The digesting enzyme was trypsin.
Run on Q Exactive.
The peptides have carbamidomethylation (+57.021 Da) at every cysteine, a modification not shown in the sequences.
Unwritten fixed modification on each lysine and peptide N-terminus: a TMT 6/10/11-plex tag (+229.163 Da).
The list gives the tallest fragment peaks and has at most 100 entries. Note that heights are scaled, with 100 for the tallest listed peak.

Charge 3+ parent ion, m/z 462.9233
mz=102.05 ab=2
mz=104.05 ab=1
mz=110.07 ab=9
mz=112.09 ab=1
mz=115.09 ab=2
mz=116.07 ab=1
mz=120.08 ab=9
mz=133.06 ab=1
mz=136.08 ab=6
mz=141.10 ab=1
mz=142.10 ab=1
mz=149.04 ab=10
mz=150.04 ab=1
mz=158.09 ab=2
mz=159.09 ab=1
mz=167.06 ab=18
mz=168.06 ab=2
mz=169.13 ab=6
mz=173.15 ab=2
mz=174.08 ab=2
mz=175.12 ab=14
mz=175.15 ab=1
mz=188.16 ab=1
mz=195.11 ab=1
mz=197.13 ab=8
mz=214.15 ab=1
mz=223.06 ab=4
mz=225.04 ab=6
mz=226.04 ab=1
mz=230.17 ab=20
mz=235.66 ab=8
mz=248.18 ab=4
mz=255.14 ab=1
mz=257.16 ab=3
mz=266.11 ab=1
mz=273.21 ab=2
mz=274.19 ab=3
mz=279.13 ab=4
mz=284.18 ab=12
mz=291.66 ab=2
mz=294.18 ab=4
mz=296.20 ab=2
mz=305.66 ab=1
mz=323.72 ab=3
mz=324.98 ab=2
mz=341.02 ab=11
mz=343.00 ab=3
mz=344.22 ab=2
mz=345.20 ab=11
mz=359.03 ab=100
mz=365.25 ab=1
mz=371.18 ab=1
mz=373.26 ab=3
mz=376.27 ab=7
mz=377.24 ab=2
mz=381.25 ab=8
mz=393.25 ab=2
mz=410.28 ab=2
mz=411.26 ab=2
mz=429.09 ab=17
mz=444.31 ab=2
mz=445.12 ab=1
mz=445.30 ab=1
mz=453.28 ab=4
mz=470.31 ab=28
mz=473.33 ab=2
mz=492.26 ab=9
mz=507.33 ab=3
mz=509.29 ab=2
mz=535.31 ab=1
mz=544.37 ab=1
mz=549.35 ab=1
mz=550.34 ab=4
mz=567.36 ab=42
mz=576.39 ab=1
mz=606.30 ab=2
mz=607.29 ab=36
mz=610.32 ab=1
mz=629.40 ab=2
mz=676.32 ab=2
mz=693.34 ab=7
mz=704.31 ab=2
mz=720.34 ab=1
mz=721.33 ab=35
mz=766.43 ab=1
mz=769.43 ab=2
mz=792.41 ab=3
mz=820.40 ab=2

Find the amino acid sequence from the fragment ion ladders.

For precursor m/z 462.9233 and charge 3+: neutral mass 1385.748 Da.

The y ions, taken from the C-terminus, build up from water plus a proton (19.018):
y1 175.12: +156.10 = R
y2 274.19: +99.07 = V
y3 373.26: +99.07 = V
y4 470.31: +97.05 = P
y5 567.36: +97.05 = P
Gap between the last y ion and the whole peptide (MH+): 819.40 = residues left unassigned

b ladder from the N-terminus, baseline proton = 1.007:
b1 345.20: +344.19 = D with the terminal +229.16
b2 492.26: +147.06 = F
b3 607.29: +115.03 = D
b4 721.33: +114.04 = N
b5 820.40: +99.07 = V

The sequence assigned to this spectrum is DFDNVPPVVR, and its computed mass is 1385.751 Da.

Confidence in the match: 0.99
Labelled peaks:
112.09 → immonium R-NH3
120.08 → immonium F
158.09 → y1-NH3
169.13 → internal-VP-CO
175.12 → y1
195.11 → internal-PP
197.13 → internal-VP
230.17 → whole tag
235.66 → y4++
257.16 → y2-NH3
274.19 → y2
284.18 → y5++
294.18 → internal-VPP
296.20 → internal-PVV
345.20 → b1
373.26 → y3
393.25 → internal-VPPV
453.28 → y4-NH3
470.31 → y4
492.26 → b2
550.34 → y5-NH3
567.36 → y5
607.29 → b3
693.34 → a4
704.31 → b4-NH3
721.33 → b4
792.41 → a5
820.40 → b5